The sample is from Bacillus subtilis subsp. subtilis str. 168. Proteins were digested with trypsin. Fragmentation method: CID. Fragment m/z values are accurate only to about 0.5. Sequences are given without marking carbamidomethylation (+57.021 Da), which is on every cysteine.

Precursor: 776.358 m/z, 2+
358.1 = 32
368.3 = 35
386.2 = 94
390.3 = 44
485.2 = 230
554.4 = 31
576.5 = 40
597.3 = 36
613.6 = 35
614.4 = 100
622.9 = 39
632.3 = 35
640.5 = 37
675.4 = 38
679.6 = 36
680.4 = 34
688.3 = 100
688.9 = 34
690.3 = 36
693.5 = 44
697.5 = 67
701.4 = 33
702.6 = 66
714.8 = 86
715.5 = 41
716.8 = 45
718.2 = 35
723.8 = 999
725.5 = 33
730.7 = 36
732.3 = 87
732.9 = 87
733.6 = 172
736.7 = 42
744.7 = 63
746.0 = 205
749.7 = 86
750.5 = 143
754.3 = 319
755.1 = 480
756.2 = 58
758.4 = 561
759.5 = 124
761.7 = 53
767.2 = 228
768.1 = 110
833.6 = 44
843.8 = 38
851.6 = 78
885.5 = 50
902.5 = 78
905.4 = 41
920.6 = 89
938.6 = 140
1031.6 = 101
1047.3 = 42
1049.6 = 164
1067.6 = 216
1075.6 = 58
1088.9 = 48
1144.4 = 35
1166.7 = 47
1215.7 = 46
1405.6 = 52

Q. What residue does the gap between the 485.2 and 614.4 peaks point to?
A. Spacing 129.2 -> glutamate (E), residue mass 129.0.

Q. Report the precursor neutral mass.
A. Evaluating 2 × (m/z − 1.00728) gives 1550.701 Da.

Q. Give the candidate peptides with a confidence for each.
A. [Carbamyl]-DLNVESTGDTSAATK, 0.85

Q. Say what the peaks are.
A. 390.3 y4 | 693.5 y7 | 750.5 y8 | 851.6 y9 | 938.6 y10 | 1067.6 y11 | 1166.7 y12 | 697.5 y14++ | 386.2 b3 | 485.2 b4 | 614.4 b5 | 701.4 b6 | 1075.6 b10 | 1405.6 b14 | 675.4 y7-H2O | 833.6 y9-H2O | 920.6 y10-H2O | 1049.6 y11-H2O | 368.3 b3-H2O | 597.3 b5-NH3 | 1215.7 b12-H2O | 767.2 precursor-H2O++

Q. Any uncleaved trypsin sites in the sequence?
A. No missed cleavages.

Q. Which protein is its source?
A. Large ribosomal subunit protein uL18 (rplR, P46899), residues 62 to 76.

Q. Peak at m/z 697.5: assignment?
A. Peak m/z 697.5 -> y14++: the last 14 residues (LNVESTGDTSAATK), charge 2+.

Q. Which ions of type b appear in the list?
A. b3, b4, b5, b6, b10 and b14.